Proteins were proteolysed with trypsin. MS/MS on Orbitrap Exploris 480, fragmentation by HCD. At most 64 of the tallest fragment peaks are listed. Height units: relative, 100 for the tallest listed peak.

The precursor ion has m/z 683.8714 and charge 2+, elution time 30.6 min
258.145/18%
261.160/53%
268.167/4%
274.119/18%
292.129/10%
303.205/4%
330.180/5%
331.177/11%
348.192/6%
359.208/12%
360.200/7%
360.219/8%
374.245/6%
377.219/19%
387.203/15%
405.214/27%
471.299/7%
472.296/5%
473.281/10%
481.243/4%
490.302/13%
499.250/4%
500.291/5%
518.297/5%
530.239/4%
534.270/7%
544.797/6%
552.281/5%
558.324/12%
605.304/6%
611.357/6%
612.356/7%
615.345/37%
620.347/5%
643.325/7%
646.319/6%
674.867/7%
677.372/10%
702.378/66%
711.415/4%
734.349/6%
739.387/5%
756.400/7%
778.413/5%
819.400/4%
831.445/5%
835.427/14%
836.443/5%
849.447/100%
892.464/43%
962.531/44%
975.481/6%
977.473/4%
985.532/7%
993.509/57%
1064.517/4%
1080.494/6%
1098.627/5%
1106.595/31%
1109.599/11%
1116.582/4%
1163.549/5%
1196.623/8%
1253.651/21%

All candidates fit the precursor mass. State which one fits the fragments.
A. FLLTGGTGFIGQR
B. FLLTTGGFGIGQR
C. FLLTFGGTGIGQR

A
Matched b and y fragment ions: 11 for A, 8 for B and 7 for C.

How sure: 0.90
What each peak is:
mz,ion
360.200,y3
473.281,y4
620.347,y5
677.372,y6
778.413,y7
835.427,y8
892.464,y9
993.509,y10
1106.595,y11
261.160,b2
374.245,b3
975.481,y10-H2O
544.797,y11-H2O(2+)
674.867,parent-H2O(2+)